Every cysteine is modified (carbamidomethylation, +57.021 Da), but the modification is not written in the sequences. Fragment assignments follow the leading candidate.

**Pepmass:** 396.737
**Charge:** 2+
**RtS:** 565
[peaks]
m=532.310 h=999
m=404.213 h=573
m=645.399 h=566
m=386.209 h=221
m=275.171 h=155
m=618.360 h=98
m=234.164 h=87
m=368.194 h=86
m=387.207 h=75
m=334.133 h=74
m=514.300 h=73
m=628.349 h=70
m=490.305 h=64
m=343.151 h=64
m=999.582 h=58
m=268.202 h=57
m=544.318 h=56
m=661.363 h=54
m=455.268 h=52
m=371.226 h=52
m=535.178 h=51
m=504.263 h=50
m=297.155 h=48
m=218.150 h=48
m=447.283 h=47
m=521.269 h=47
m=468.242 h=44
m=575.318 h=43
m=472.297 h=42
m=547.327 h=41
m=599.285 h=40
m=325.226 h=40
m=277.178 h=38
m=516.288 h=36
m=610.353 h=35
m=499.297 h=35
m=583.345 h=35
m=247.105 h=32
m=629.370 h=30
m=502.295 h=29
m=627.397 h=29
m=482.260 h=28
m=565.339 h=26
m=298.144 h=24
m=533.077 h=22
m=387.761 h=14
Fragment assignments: 218.150 (y2), 275.171 (y3), 404.213 (y4), 532.310 (y5), 645.399 (y6), 575.318 (b5), 514.300 (y5-H2O), 628.349 (b6-H2O), 547.327 (a5), 371.226 (int. LKE)
Interpretation: FLKEGAK (almost certain)
Formula: C37H61N9O10

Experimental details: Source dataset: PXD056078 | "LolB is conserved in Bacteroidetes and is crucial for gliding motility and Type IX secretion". Taxon: Flavobacterium johnsoniae. Proteins were cut into peptides with trypsin. Spectra were acquired on timsTOF Pro.